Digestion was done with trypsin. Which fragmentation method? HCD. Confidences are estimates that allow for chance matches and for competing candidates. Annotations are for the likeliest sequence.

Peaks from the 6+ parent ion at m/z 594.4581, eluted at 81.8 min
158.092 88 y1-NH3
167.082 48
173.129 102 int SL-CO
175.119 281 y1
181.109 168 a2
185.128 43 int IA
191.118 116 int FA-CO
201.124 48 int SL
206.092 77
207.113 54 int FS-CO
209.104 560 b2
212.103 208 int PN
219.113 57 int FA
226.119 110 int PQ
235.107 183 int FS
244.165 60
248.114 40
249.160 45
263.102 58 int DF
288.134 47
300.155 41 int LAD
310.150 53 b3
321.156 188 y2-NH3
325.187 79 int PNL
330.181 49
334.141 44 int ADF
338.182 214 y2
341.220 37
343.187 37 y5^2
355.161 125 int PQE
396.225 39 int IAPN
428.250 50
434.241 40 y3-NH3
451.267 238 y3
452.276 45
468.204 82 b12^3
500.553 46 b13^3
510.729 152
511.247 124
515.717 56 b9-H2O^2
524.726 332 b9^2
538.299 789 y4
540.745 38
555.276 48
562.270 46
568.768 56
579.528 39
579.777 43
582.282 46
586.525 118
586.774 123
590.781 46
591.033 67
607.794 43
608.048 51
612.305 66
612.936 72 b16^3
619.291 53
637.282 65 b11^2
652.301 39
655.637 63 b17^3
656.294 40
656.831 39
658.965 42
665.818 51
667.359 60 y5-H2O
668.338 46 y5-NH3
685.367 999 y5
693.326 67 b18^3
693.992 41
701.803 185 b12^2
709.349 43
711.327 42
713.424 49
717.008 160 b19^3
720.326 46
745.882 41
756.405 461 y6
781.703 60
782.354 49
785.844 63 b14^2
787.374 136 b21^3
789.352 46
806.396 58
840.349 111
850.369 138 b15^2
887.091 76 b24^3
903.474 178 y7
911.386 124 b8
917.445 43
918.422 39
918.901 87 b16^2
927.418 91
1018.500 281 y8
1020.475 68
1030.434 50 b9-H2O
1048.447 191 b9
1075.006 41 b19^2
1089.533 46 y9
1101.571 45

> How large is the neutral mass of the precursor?
M = (m/z − 1.00728) × 6 = 3560.705 Da.

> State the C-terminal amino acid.
Arginine [R].

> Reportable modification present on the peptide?
No modification to report.

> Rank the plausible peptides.
HATKDDNEHPQEPAEHKIAPNLADFAFSLYR
Certainty: near certain, 99%

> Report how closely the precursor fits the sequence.
Calculation gives m/z 594.4585, hence an error of -0.7 ppm.